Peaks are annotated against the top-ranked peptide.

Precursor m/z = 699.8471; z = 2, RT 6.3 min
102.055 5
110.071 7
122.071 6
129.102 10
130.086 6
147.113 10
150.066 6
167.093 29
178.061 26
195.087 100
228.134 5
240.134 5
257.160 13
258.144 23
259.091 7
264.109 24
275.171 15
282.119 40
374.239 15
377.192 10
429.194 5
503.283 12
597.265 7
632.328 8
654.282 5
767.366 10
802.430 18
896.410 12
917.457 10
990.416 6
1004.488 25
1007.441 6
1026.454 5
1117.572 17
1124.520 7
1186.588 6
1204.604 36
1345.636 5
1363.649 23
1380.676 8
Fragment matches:
- 147.113: y(1) +K
- 275.171: y(2) +Q
- 374.239: y(3) +V
- 503.283: y(4) +E
- 632.328: y(5) +E
- 802.430: y(7) +GL
- 917.457: y(8) +D
- 1004.488: y(9) +S
- 1117.572: y(10) +L
- 1204.604: y(11) +S
- 195.087: b(2) +GH
- 282.119: b(3) +S
- 597.265: b(6) +LSD
- 654.282: b(7) +G
- 767.366: b(8) +L
- 896.410: b(9) +E
- 1124.520: b(11) +EV
- 129.102: y(1)-H2O
- 130.086: y(1)-NH3
- 257.160: y(2)-H2O
- 258.144: y(2)-NH3
- 1186.588: y(11)-H2O
- 264.109: b(3)-H2O
- 377.192: b(4)-H2O
- 1007.441: b(10)-H2O
- 167.093: a(2)
- 228.134: int(VQ)
- 259.091: int(EE)
- 102.055: E immonium
- 110.071: H immonium
Match: GHSLSDGLEEVQK (prob. 99%)
Chemical formula: C58H95N17O23; Theoretical neutral mass: 1397.6787 Da; Intensity explained: 84%; Bond coverage: 11 of 12; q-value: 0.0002; Neutral mass: 1397.680 Da; Residues whose order the peaks leave open: G1-H2

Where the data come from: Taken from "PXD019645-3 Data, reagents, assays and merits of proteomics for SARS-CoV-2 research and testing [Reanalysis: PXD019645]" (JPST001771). The protease here was trypsin. Data acquired on Orbitrap Fusion Lumos.